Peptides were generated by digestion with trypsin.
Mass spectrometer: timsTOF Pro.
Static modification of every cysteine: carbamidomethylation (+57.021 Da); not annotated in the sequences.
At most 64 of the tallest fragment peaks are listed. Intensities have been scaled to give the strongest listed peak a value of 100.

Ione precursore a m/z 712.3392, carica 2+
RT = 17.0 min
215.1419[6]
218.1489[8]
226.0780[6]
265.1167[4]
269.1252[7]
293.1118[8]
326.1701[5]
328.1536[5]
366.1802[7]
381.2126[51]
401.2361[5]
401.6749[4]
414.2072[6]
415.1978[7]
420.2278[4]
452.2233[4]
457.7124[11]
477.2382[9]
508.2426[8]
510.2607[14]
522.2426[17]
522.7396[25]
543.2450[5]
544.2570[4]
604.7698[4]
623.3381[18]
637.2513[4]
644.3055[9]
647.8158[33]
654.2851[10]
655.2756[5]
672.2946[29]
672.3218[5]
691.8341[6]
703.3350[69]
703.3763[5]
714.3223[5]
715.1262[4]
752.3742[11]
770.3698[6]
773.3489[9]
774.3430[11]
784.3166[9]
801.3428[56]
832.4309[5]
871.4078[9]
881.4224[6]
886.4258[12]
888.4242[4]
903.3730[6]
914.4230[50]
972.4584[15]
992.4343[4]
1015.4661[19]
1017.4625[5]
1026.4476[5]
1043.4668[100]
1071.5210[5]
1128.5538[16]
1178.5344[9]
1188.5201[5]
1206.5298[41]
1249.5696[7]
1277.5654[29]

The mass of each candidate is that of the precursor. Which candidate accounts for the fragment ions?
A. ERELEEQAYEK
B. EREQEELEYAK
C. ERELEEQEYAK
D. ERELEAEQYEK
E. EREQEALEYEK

B, EREQEELEYAK. Matched ions (b and y): 6 for A, 17 for B, 11 for C, 3 for D and 7 for E.

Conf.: 0.99
Ion assignments: b8+ 1043.4668, prec-H2O++ 703.3350, b6+ 801.3428, y3+ 381.2126, b7+ 914.4230, b9+ 1206.5298, y10++ 647.8158, b10+ 1277.5654, b5+ 672.2946, a8+ 1015.4661, y5+ 623.3381, b8++ 522.2426, y4+ 510.2607, a7+ 886.4258, y6+ 752.3742, b7++ 457.7124, b5-H2O+ 654.2851, a9+ 1178.5344, b6-NH3+ 784.3166, y2+ 218.1489, internal EY 293.1118, b2-NH3+ 269.1252, b3+ 415.1978, a10+ 1249.5696, y7+ 881.4224, internal REQ 414.2072, b4+ 543.2450, b5-NH3+ 655.2756, b8-NH3+ 1026.4476, b9-H2O+ 1188.5201, internal EY-CO 265.1167